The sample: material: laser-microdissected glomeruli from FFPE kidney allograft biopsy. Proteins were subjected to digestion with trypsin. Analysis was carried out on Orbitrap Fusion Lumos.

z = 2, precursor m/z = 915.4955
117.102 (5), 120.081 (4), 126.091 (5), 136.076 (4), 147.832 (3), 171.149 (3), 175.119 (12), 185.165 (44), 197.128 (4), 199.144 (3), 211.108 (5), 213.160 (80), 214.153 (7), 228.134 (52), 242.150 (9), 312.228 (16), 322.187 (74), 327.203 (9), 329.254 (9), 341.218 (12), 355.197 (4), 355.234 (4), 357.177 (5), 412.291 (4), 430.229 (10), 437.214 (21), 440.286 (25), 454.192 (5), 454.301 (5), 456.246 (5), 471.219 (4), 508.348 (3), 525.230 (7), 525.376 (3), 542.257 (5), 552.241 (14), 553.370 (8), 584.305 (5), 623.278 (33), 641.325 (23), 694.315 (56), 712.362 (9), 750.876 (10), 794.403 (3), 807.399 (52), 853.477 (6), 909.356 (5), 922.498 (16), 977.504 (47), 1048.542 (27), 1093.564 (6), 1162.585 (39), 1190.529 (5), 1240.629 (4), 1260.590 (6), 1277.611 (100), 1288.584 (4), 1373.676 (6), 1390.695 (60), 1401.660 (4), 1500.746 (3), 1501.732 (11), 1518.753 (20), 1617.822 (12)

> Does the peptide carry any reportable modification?
No, none.

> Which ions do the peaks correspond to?
- F immonium, 120.08
- y(1), 175.12
- a(2), 185.17
- b(2), 213.16
- y(2), 322.19
- int VLQ, 341.22
- int LQI, 355.23
- int QID, 357.18
- y(3), 437.21
- b(4), 454.30
- int QIDN, 471.22
- y(4), 552.24
- y(5), 623.28
- y(6), 694.32
- y(7), 807.40
- y(14), 1617.82

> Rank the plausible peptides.
IVLQIDNARLAADDFR [0.99]